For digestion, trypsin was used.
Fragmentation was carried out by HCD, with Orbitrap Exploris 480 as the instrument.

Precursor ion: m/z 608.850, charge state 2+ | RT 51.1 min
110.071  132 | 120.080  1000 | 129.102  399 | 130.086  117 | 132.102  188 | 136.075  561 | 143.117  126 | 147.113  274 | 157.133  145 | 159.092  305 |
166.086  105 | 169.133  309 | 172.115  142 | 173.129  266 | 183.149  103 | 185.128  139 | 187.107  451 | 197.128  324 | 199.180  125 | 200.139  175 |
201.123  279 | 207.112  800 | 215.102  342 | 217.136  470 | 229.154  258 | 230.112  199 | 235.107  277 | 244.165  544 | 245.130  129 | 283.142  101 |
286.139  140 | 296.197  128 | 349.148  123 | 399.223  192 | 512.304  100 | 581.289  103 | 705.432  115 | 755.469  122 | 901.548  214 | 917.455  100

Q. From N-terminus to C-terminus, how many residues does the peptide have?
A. 11 residues long.

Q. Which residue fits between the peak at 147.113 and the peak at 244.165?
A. Gap 97.052: proline (P), residue mass 97.053.

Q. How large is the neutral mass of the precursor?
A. Applying (m/z − 1.00728) × 2 yields 1215.685 Da.

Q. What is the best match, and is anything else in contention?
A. SFNLGDIIIPK
Probability correct: 99%

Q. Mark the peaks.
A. 120.08 = immonium F, 129.10 = y1-H2O, 130.09 = y1-NH3, 147.11 = y1, 207.11 = a2, 235.11 = b2, 244.17 = y2, 286.14 = int LGD, 349.15 = b3, 399.22 = int LGDI, 755.47 = y7